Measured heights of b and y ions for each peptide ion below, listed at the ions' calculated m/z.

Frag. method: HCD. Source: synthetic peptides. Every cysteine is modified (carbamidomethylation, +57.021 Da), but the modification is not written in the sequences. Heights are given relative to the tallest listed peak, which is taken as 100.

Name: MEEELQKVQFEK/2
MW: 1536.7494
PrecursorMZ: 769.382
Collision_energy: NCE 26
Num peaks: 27
147.113 38 y1
261.090 57 b2
276.155 33 y2
390.133 32 b3
423.224 48 y3
510.298 3 y8(2+)
519.176 46 b4
551.282 49 y4
558.274 4 b9(2+)
574.819 20 y9(2+)
631.808 3 b10(2+)
632.260 25 b5
639.340 100 y10(2+)
650.351 48 y5
696.329 3 b11(2+)
703.862 43 y11(2+)
778.446 66 y6
888.413 10 b7
906.504 66 y7
987.482 48 b8
1019.588 53 y8
1115.540 33 b9
1148.631 27 y9
1262.609 19 b10
1277.674 41 y10
1391.651 17 b11
1406.716 7 y11

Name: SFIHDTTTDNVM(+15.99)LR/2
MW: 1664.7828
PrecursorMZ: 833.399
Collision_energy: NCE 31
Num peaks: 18
175.119 25 y1
235.108 49 b2
288.203 4 y2
348.192 4 b3
485.251 43 b4
600.278 34 b5
648.350 24 y5
659.806 100 y11(2+)
701.325 18 b6
716.348 22 y12(2+)
763.377 11 y6
864.424 16 y7
965.472 27 y8
1018.448 4 b9
1066.520 43 y9
1132.491 3 b10
1181.547 56 y10
1318.606 17 y11

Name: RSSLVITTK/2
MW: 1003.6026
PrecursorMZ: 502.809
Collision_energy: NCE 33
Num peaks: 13
147.113 60 y1
248.160 49 y2
272.166 4 b5(2+)
328.708 3 b6(2+)
349.208 29 y3
379.232 7 b7(2+)
444.257 28 b4
462.292 9 y4
543.325 100 b5
656.409 66 b6
757.457 41 b7
848.509 3 y8
858.504 19 b8

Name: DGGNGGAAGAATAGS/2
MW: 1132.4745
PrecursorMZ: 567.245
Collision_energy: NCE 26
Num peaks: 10
106.050 63 y1
163.071 100 y2
234.108 59 y3
335.156 32 y4
344.120 57 b4
406.193 44 y5
728.296 60 b10
799.333 81 b11
900.381 42 b12
971.418 34 b13

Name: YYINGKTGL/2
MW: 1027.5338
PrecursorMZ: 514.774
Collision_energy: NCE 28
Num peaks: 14
132.102 9 y1
189.123 4 y2
290.171 3 y3
327.134 61 b2
351.711 5 y7(2+)
418.266 5 y4
433.243 4 y8(2+)
440.218 5 b3
449.227 4 b8(2+)
475.287 24 y5
589.330 61 y6
702.414 100 y7
865.478 20 y8
897.446 5 b8

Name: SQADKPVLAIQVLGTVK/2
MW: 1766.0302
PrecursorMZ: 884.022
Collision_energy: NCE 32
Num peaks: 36
147.113 12 y1
216.098 100 b2
246.181 10 y2
287.135 35 b3
347.229 8 y3
402.162 37 b4
404.250 25 y4
455.753 7 b9(2+)
517.334 22 y5
530.257 9 b5
576.325 14 b11(2+)
616.403 14 y6
619.398 4 y12(2+)
625.859 10 b12(2+)
627.310 4 b6
682.401 1 b13(2+)
683.445 15 y13(2+)
740.958 2 y14(2+)
744.461 13 y7
761.435 1 b15(2+)
776.477 5 y15(2+)
839.462 8 b8
857.545 13 y8
910.499 14 b9
928.583 21 y9
1023.583 8 b10
1041.667 18 y10
1140.735 6 y11
1151.642 6 b11
1237.788 93 y12
1250.710 5 b12
1363.794 2 b13
1365.883 4 y13
1480.910 3 y14
1521.864 1 b15
1551.947 3 y15

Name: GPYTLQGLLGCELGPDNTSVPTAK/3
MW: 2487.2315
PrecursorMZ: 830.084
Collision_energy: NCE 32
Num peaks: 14
147.113 39 y1
155.081 28 b2
218.150 17 y2
318.145 14 b3
416.250 100 y4
419.193 14 b4
660.335 25 b6
717.357 11 b7
943.525 18 b9
1029.521 11 y10
1086.543 24 y11
1160.577 14 b11
1289.620 18 b12
1402.703 11 b13

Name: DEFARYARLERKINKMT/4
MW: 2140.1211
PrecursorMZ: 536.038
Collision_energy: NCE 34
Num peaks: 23
120.066 100 y1
245.077 17 b2
251.106 37 y2
367.715 1 y6(2+)
379.201 1 y3
392.145 1 b3
445.766 3 y7(2+)
469.909 5 b11(3+)
493.244 2 y4
505.246 6 b8(2+)
508.289 8 y12(3+)
510.287 2 y8(2+)
512.607 3 b12(3+)
566.829 1 y9(2+)
584.002 1 y14(3+)
588.316 14 b14(3+)
606.328 1 y5
631.015 99 b15(3+)
633.024 3 y15(3+)
674.695 44 b16(3+)
676.039 3 y16(3+)
704.360 1 b11(2+)
881.971 2 b14(2+)

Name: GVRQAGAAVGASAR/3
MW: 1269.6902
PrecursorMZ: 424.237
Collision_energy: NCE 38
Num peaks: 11
157.097 12 b2
175.119 46 y1
320.680 6 b7(2+)
333.188 15 y3
404.225 12 y4
461.247 100 y5
560.315 18 y6
569.315 14 b6
631.352 5 y7
640.353 32 b7
711.390 33 b8

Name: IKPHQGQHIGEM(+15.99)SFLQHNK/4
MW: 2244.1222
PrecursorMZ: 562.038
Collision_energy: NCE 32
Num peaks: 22
242.186 16 b2
261.156 16 y2
320.182 6 y5(2+)
398.215 20 y3
458.231 16 b12(3+)
486.238 6 y12(3+)
526.273 16 y4
603.782 12 y10(2+)
613.325 5 b11(2+)
636.304 26 y16(3+)
639.357 23 y5
660.324 15 y11(2+)
668.655 100 y17(3+)
686.843 10 b12(2+)
711.353 6 y18(3+)
730.359 8 b13(2+)
786.426 9 y6
821.394 11 y14(2+)
873.458 11 y7
885.423 13 y15(2+)
953.952 6 y16(2+)
1206.557 13 y10

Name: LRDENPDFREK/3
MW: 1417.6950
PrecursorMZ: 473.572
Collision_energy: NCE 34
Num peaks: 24
147.113 4 y1
193.113 1 b3(2+)
257.635 2 b4(2+)
270.192 9 b2
276.155 2 y2
290.166 24 y4(2+)
314.656 3 b5(2+)
347.680 2 y5(2+)
363.182 1 b6(2+)
385.219 22 b3
396.206 45 y6(2+)
432.257 8 y3
453.227 1 y7(2+)
514.262 56 b4
572.281 4 b9(2+)
579.325 77 y4
628.305 100 b5
636.802 2 b10(2+)
653.313 10 y10(2+)
694.352 44 y5
725.358 1 b6
791.405 26 y6
840.385 13 b7
905.448 1 y7

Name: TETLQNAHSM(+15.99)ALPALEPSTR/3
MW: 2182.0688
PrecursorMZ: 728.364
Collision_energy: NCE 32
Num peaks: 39
175.119 3 y1
230.629 1 y4(2+)
231.098 29 b2
276.167 1 y2
332.145 10 b3
363.199 1 y3
435.738 16 y8(2+)
445.229 2 b4
460.251 30 y4
492.280 1 y9(2+)
565.251 6 b10(2+)
573.288 1 b5
589.294 10 y5
600.769 5 b11(2+)
657.311 1 b12(2+)
687.331 1 b6
702.378 13 y6
705.838 1 b13(2+)
713.361 5 y13(2+)
748.880 1 y14(2+)
758.368 1 b7
773.415 10 y7
805.901 3 y15(2+)
862.420 2 b16(2+)
869.931 3 y16(2+)
870.468 100 y8
895.427 2 b8
926.473 4 y17(2+)
954.462 1 b18(2+)
976.997 10 y18(2+)
982.459 2 b9
983.552 4 y9
1054.589 3 y10
1129.494 1 b10
1200.531 6 b11
1288.657 2 y12
1313.615 5 b12
1425.715 1 y13
1610.796 1 y15

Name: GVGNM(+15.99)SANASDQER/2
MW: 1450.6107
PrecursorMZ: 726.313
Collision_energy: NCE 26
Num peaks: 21
157.097 12 b2
175.119 18 y1
304.162 13 y2
328.162 14 b4
432.220 22 y3
475.197 21 b5
547.247 20 y4
562.229 7 b6
562.735 24 y10(2+)
619.757 27 y11(2+)
633.266 6 b7
634.279 81 y5
648.268 87 y12(2+)
697.802 9 y13(2+)
705.316 52 y6
818.346 6 b9
819.359 83 y7
890.396 47 y8
977.428 100 y9
1124.464 27 y10
1295.528 16 y12